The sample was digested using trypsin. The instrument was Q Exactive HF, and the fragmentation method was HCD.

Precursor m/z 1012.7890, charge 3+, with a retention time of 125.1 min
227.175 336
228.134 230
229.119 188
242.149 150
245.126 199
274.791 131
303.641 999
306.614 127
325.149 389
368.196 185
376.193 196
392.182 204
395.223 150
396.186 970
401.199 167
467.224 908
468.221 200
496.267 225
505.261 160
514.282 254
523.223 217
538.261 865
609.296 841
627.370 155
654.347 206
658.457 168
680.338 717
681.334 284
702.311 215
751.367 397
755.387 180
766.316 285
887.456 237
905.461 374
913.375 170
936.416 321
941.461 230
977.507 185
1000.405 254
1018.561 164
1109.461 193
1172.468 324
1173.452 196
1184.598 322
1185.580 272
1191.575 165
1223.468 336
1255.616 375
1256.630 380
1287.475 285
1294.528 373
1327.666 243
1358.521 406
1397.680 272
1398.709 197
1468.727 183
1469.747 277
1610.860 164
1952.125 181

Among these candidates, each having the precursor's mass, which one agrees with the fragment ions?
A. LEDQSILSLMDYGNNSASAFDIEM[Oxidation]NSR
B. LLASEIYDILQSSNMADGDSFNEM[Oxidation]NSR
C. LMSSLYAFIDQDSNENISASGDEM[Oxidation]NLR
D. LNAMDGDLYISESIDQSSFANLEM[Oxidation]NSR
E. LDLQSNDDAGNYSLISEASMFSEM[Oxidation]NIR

B; LLASEIYDILQSSNMADGDSFNEM[Oxidation]NSR. Totals of matched b and y ions: 2 for A, 13 for B, 0 for C, 3 for D and 1 for E.

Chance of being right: 0.99
Peak identities:
y3 376.193
y4 523.223
y6 766.316
y7 913.375
y8 1000.405
y10 1172.468
y11 1287.475
y12 1358.521
b2 227.175
b5 514.282
b6 627.370
b8 905.461
b9 1018.561
y2-NH3 245.126
y6-CH4SO 702.311
y8-CH4SO 936.416
y12-CH4SO 1294.528
b5-H2O 496.267
b8-H2O 887.456
internal-IYD 392.182
internal-LASE 401.199
internal-IYDI 505.261